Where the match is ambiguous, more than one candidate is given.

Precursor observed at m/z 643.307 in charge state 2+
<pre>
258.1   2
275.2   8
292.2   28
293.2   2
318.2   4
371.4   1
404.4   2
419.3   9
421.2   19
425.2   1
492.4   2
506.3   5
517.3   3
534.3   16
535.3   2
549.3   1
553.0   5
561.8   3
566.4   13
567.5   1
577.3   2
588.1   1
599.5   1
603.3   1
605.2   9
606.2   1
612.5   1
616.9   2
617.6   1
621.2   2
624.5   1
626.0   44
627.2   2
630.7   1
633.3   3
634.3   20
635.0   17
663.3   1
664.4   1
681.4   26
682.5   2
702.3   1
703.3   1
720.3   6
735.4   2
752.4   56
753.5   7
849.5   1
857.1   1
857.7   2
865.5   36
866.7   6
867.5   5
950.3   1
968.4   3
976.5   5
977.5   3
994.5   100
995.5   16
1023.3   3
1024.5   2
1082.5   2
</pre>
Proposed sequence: YQEIADFTNGK 99%
PTMs: none; Elemental formula: C57H84N14O20; Theoretical neutral mass: 1284.5986 Da; Explained intensity: 79%; Protein match: Ferritin (BatF92_03190, A0A0P0EWR5); Protein positions: 121-131; Organism: Bacteroides thetaiotaomicron; Order not shown by the fragments: G10-K11
Identified fragments:
- y3, 318.2
- y4, 419.3
- y5, 566.4
- y6, 681.4
- y7, 752.4
- y8, 865.5
- y9, 994.5
- y10(2+), 561.8
- b2, 292.2
- b3, 421.2
- b4, 534.3
- b5, 605.2
- b6, 720.3
- b8, 968.4
- b9, 1082.5
- y9-H2O, 976.5
- y10-H2O(2+), 553.0
- b2-NH3, 275.2
- b4-NH3, 517.3
- a4, 506.3
- a5, 577.3
- parent-H2O(2+), 634.3
- b4 iso1, 535.3
- y5 iso1, 567.5
- b5 iso1, 606.2
- y6 iso1, 682.5
- y7 iso1, 753.5
- y8 iso1, 866.7
- y9 iso1, 995.5

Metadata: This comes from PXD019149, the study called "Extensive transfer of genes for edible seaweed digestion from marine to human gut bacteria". Organism(s): Bacteroides thetaiotaomicron. The sample: strain: 3731. Cleaved with trypsin. Instrument and fragmentation method: LTQ Orbitrap Classic, CID. Expect fragment mass errors of up to 0.5 m/z.